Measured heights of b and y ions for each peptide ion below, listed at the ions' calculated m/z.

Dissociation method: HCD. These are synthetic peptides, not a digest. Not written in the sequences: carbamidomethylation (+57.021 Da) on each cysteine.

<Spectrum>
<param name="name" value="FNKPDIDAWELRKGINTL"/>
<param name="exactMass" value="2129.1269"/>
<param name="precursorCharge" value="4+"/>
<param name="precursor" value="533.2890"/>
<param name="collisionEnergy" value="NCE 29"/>
<mz>132.102 233.150 262.119 301.650 347.193 358.192 390.214 415.706 434.251 451.224 457.793 510.288 517.298 522.314 544.264 580.981 595.321 602.293 615.354 623.679 645.393 650.872 661.693 667.018 708.386 715.377 764.928 801.494 822.441 830.404 870.968 901.441 914.578 1043.621</mz>
<abundance>45.4 28.1 17.5 16.6 2.1 3.0 6.2 15.1 2.0 3.1 19.2 2.6 2.6 9.9 1.9 9.2 1.8 38.4 40.8 32.8 4.0 66.4 51.1 3.1 100.0 5.9 12.2 3.6 9.4 5.9 81.2 5.5 5.4 4.6</abundance>
<ann>"y1" "y2" "b2" "b5++" "y3" "b6++" "b3" "b7++" "y11+++" "b8++" "y8++" "y13+++" "y5" "y9++" "b9++" "y15+++" "b15+++" "b5" "y10++" "y16+++" "y6" "y11++" "y17+++" "b17+++" "y12++" "b6" "y13++" "y7" "y14++" "b7" "y15++" "b8" "y8" "y9"</ann>
</Spectrum>

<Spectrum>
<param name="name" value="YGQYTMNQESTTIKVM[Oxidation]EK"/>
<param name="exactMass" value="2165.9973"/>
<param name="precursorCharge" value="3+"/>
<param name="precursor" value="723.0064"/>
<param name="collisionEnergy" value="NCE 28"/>
<mz>147.113 221.092 349.151 423.191 512.214 522.259 526.786 650.354 655.337 712.359 777.879 828.403 864.486 909.934 973.964 1002.474 1052.566 1181.608</mz>
<abundance>12.3 10.5 54.0 5.7 3.7 4.0 4.5 12.3 9.4 38.7 57.1 100.0 4.3 96.2 9.6 32.9 5.8 11.7</abundance>
<ann>"y1" "b2" "b3" "y3" "b4" "y4" "y9++" "y5" "y11++" "y12++" "y13++" "y14++" "y7" "y15++" "y16++" "y17++" "y9" "y10"</ann>
</Spectrum>

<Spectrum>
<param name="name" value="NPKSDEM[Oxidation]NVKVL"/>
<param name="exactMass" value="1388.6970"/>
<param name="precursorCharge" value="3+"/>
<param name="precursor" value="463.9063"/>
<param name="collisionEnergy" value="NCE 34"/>
<mz>132.102 212.103 214.119 231.170 336.153 340.198 359.265 360.210 409.671 427.230 458.334 466.693 542.257 572.377 589.808 629.808 638.334 671.299 719.412 818.335 932.378 1031.446 1050.514</mz>
<abundance>100.0 11.5 15.4 37.6 5.4 11.4 73.6 3.5 18.5 7.5 23.7 8.1 21.8 23.4 4.9 4.4 5.9 43.6 4.1 19.1 13.9 9.5 4.7</abundance>
<ann>"y1" "b2" "b4++" "y2" "b6++" "b3" "y3" "y6++" "b7++" "b4" "y4" "b8++" "b5" "y5" "y10++" "b11++" "y11++" "b6" "y6" "b7" "b8" "b9" "y9"</ann>
</Spectrum>

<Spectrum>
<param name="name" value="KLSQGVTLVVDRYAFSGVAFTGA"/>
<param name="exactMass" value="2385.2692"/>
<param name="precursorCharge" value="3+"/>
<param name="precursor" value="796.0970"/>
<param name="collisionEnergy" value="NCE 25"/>
<mz>147.076 248.124 395.193 466.230 648.885 730.417 765.936 839.470 882.986 911.497 961.031 996.549 1070.083 1120.607</mz>
<abundance>8.2 34.0 11.1 9.4 3.6 5.7 16.0 20.5 7.1 30.3 60.3 100.0 45.4 6.1</abundance>
<ann>"y2" "y3" "y4" "y5" "b12++" "b13++" "b14++" "b15++" "b16++" "b17++" "b18++" "b19++" "b20++" "b21++"</ann>
</Spectrum>

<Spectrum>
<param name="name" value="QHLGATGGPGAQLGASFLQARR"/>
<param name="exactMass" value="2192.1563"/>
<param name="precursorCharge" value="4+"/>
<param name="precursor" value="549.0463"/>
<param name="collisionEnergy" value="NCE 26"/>
<mz>175.119 215.138 266.125 361.683 379.209 410.209 416.239 436.230 438.720 439.254 474.238 474.772 491.276 503.283 507.267 510.283 538.268 559.825 594.810 608.315 623.854 659.373 665.337 687.884 689.040 722.358 736.410 764.921 793.432 876.432 947.469 1075.528</mz>
<abundance>8.3 5.5 3.7 6.8 4.0 4.0 2.6 3.0 13.1 4.0 7.5 4.2 100.0 88.0 8.6 21.8 14.6 66.2 4.9 5.3 69.1 29.6 8.7 61.9 2.8 39.4 49.7 8.7 12.1 6.0 5.8 4.0</abundance>
<ann>"y1" "y5+++" "b2" "b8++" "b3" "b9++" "y11+++" "b4" "b10++" "y7++" "b11++" "y8++" "y14+++" "y9++" "b5" "y15+++" "b12++" "y10++" "b13++" "b6" "y11++" "y12++" "b7" "y13++" "y21+++" "b8" "y14++" "y15++" "y16++" "b10" "b11" "b12"</ann>
</Spectrum>

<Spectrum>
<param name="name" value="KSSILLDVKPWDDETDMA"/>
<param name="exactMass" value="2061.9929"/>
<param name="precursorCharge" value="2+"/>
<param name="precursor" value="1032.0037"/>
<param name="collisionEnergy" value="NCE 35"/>
<mz>216.134 221.095 303.166 336.122 416.250 437.170 529.334 642.419 749.401 757.445 796.267 813.922 856.514 921.960 984.609 1079.399 1207.494 1306.562</mz>
<abundance>42.7 34.2 23.5 5.4 51.2 6.6 66.1 56.7 21.4 100.0 6.1 6.3 55.5 30.1 37.4 56.2 19.8 13.0</abundance>
<ann>"b2" "y2" "b3" "y3" "b4" "y4" "b5" "b6" "b13++" "b7" "y7" "b14++" "b8" "b16++" "b9" "y9" "y10" "y11"</ann>
</Spectrum>

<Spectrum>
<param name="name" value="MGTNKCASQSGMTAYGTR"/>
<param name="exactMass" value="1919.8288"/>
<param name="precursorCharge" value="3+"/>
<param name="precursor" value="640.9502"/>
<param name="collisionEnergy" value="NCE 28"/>
<mz>175.119 189.069 333.188 334.672 425.681 496.251 533.226 561.737 567.289 668.336 763.323 799.377 850.355 856.398 895.401 943.430 1071.489 1158.521</mz>
<abundance>14.8 7.4 25.6 5.4 6.9 50.2 7.2 17.9 60.4 100.0 7.3 46.5 9.3 64.6 34.9 93.5 7.6 6.0</abundance>
<ann>"y1" "b2" "y3" "y6++" "b8++" "y4" "b10++" "b11++" "y5" "y6" "b7" "y7" "b8" "y8" "y17++" "y9" "y10" "y11"</ann>
</Spectrum>

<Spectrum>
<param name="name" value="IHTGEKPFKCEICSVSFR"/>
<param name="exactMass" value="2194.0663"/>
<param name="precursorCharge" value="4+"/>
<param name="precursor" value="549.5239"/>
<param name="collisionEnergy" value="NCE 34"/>
<mz>175.119 251.150 304.164 322.187 352.198 409.219 443.220 508.288 538.262 595.320 643.305 664.327 666.357 720.869 755.350 765.366 922.445 1157.508</mz>
<abundance>50.0 74.8 7.5 19.3 7.6 94.0 9.5 43.6 8.0 100.0 19.4 20.9 10.6 10.1 88.4 14.9 7.8 11.9</abundance>
<ann>"y1" "b2" "b8+++" "y2" "b3" "y3" "b11+++" "y4" "b5" "y5" "y10++" "b11++" "b6" "b12++" "y6" "y12++" "y15++" "y9"</ann>
</Spectrum>

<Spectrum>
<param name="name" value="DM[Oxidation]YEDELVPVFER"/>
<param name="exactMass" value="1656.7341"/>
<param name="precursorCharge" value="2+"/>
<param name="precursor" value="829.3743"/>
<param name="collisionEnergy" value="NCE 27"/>
<mz>175.119 263.070 304.162 426.133 451.230 550.298 555.176 647.351 670.202 746.420 799.245 859.504 912.329 988.546 1011.398 1103.573 1108.450 1207.519 1232.616 1395.679</mz>
<abundance>2.5 23.0 3.1 9.7 5.6 1.5 7.3 100.0 4.4 20.6 6.8 12.5 9.7 7.9 6.3 19.6 0.4 0.4 10.5 12.9</abundance>
<ann>"y1" "b2" "y2" "b3" "y3" "y4" "b4" "y5" "b5" "y6" "b6" "y7" "b7" "y8" "b8" "y9" "b9" "b10" "y10" "y11"</ann>
</Spectrum>

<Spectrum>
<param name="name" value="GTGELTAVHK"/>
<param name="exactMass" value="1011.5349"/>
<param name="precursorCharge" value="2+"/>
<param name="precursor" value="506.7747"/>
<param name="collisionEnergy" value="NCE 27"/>
<mz>147.113 159.076 216.098 284.172 345.140 427.740 458.225 555.325 559.272 668.409</mz>
<abundance>91.9 100.0 21.6 36.9 40.2 36.8 55.2 57.3 25.2 45.1</abundance>
<ann>"y1" "b2" "b3" "y2" "b4" "y8++" "b5" "y5" "b6" "y6"</ann>
</Spectrum>

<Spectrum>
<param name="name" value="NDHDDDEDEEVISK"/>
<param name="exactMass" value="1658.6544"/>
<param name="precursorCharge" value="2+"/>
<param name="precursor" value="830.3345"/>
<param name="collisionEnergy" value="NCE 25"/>
<mz>147.113 234.145 347.229 367.136 446.297 482.163 543.168 575.340 597.190 607.689 657.224 704.383 712.217 713.766 715.799 757.282 773.313 819.409 841.259 948.452 956.286 1063.479 1085.329 1178.506 1214.372 1293.533 1313.440 1426.524 1430.592 1513.556</mz>
<abundance>6.6 38.0 17.3 9.6 8.5 10.0 1.9 3.8 4.2 12.8 7.4 7.3 7.8 1.0 100.0 1.4 16.9 5.0 4.3 6.5 8.9 5.8 6.3 12.4 22.0 23.2 27.8 18.5 1.6 1.8</abundance>
<ann>"y1" "y2" "y3" "b3" "y4" "b4" "b9++" "y5" "b5" "b10++" "b11++" "y6" "b6" "b12++" "y12++" "b13++" "y13++" "y7" "b7" "y8" "b8" "y9" "b9" "y10" "b10" "y11" "b11" "b12" "y12" "b13"</ann>
</Spectrum>